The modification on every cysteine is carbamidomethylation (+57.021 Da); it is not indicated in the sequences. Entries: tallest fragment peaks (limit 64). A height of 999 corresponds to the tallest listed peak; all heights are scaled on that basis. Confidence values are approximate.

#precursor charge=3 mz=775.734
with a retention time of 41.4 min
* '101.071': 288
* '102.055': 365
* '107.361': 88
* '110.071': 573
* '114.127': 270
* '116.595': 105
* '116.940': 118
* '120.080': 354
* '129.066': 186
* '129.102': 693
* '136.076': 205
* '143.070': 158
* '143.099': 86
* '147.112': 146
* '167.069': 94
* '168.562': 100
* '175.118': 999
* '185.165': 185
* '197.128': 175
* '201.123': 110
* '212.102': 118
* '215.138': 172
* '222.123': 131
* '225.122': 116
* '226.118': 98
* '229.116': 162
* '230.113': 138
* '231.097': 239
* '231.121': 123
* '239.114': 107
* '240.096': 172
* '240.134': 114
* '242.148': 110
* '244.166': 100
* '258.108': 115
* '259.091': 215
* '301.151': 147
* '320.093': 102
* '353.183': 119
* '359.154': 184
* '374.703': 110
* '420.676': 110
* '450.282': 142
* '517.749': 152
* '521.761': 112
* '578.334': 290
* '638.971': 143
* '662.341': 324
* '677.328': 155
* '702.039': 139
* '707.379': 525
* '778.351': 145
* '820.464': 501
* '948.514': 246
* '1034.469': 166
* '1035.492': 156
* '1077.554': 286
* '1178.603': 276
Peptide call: (pyro)-QKHTQAVEELTEQLEQFKR
Estimated confidence: secure, 99%
Molecular formula: C101H161N29O34; Monoisotopic mass: 2324.1761 Da; Cleavages seen: 11 of 18; Species: Mus musculus
What each peak is:
101.071	Q immonium
102.055	E immonium
110.071	H immonium
120.080	F immonium
175.118	y1
222.123	b2-18
240.134	b2
301.151	internal TQA
359.154	internal TEQ
450.282	y3
517.749	b9^2
578.334	y4
677.328	b6
707.379	y5
820.464	y6
948.514	y7
1034.469	b9
1077.554	y8
1178.603	y9

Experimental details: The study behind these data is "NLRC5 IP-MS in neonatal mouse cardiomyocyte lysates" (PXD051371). Species sampled: Mus musculus. Cleavage enzyme: trypsin. Spectra were acquired by HCD fragmentation; the instrument was Q Exactive HF.